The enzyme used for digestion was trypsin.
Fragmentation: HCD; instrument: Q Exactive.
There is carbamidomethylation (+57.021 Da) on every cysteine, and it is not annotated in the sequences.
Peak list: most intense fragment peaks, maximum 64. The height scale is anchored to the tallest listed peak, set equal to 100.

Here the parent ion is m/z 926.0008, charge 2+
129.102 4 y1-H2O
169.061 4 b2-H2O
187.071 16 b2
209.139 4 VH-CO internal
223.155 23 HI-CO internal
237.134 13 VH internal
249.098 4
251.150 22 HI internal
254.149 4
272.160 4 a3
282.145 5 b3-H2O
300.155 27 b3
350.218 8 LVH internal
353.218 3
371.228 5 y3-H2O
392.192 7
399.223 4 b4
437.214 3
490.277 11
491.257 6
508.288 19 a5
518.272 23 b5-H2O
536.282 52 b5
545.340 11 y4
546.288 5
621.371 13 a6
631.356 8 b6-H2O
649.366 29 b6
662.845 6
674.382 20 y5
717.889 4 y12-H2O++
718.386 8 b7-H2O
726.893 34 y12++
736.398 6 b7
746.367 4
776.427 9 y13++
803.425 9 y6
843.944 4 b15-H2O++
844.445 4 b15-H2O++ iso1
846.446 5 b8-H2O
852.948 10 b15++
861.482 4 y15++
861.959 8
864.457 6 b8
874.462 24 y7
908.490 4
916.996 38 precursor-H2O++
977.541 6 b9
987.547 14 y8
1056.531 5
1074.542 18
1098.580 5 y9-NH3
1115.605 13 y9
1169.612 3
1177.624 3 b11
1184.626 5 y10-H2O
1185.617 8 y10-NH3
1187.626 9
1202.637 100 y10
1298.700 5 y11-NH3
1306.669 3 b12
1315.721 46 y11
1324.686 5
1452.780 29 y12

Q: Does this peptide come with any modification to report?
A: No, none to report.

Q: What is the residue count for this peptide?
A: 16 amino acid residues.

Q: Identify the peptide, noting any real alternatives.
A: EGLVHISQIAEERIEK
Confidence: 99%

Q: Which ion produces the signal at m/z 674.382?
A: m/z: 674.382 | Ion: y5 | Description: the last 5 residues (ERIEK), charge 1+

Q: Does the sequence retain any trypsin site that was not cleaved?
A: 1 skipped, after R13.